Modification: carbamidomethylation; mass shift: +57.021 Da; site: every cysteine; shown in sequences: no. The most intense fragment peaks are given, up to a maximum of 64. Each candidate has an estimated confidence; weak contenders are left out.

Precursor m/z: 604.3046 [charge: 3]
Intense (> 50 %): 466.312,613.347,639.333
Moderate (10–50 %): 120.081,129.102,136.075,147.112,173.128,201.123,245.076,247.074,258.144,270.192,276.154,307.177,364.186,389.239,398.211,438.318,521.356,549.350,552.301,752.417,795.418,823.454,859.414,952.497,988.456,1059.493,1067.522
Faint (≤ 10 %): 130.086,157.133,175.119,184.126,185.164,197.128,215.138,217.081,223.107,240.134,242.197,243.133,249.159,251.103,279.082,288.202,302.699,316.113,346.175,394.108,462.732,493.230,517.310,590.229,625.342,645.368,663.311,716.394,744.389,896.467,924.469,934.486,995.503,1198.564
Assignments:
- y1, 147.112
- y2, 276.154
- y3, 389.239
- y4, 552.301
- y5, 639.333
- y6, 752.417
- y7, 823.454
- y8, 952.497
- y9, 1067.522
- y10, 1198.564
- b2, 270.192
- b3 2+, 184.126
- b4, 466.312
- b5, 613.347
- b5 2+, 307.177
- b6, 744.389
- b7, 859.414
- b8, 988.456
- b9, 1059.493
- y1-H2O, 129.102
- y1-NH3, 130.086
- y2-H2O, 258.144
- y8-H2O, 934.486
- b3-H2O 2+, 175.119
- b5-CH4SO, 549.350
- b6-NH3 2+, 364.186
- b7-CH4SO, 795.418
- a2, 242.197
- a4, 438.318
- a6, 716.394
- internal LS-CO, 173.128
- internal PV, 197.128
- internal LS, 201.123
- internal LE-CO, 215.138
- internal DE-CO, 217.081
- internal SY-CO, 223.107
- internal LE, 243.133
- internal DE, 245.076
- internal MD, 247.074
- internal SY, 251.103
- internal M(ox)M, 279.082
- internal DEA, 316.113
- internal M(ox)MD, 394.108
- internal SYLE, 493.230
- internal PVM(ox)MD, 590.229
- immonium Y, 136.075
Candidate sequences:
#1 RLPVM(ox)MDEALSYLEK [0.99]
Mods: oxidation on M5
Chemical formula: C79H131N19O25S2
Monoisotopic mass: 1809.9005 Da
Error: -4.7 ppm
Matched intensity: 86%
Protein: Dolichyl-phosphate beta-glucosyltransferase (ALG5, Q9Y673)
Location: 79-93
Species: Homo sapiens
Observed mass: 1809.892 Da

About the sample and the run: Origin (species): Homo sapiens. Sample conditions: run type: fraction series; strain: HEK293; material: cells; dose: 250 µg peptide; fraction: 03. Proteins were cut into peptides with trypsin. The peptide ions were fragmented by HCD.